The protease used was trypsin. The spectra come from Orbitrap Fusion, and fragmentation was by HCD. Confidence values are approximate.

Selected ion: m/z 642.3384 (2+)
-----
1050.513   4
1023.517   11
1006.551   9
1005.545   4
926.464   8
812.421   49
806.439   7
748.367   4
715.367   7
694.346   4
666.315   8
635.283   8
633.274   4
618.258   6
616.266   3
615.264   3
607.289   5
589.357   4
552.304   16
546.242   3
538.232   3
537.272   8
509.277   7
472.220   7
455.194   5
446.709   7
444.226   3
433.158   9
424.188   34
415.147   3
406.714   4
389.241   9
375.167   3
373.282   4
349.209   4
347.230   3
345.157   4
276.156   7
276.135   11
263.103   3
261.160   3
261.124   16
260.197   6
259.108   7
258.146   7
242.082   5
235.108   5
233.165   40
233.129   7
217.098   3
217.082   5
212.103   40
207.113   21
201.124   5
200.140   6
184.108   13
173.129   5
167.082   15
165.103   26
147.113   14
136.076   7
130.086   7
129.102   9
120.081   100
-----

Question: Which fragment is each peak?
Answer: 120.081 F immonium | 812.421 y6 | 233.165 a2 | 212.103 int PN | 424.188 int PYY | 552.304 y4 | 261.124 int PY | 147.113 y1 | 184.108 int PN-28 | 1023.517 y8 | 389.241 y3 | 129.102 y1-18 | 926.464 y7 | 537.272 int PYYI | 666.315 int PYYIE | 635.283 int PNPYY | 258.146 y2-18 | 276.156 y2 | 715.367 y5 | 136.076 Y immonium | 130.086 y1-17 | 472.220 int PNPY | 233.129 int PY-28 | 406.714 y6^2+ | 748.367 int PNPYYI | 538.232 int NPYY | 261.160 b2 | 375.167 int NPY

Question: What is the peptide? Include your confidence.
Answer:
1) FIPNPYYIEK, secure, 99%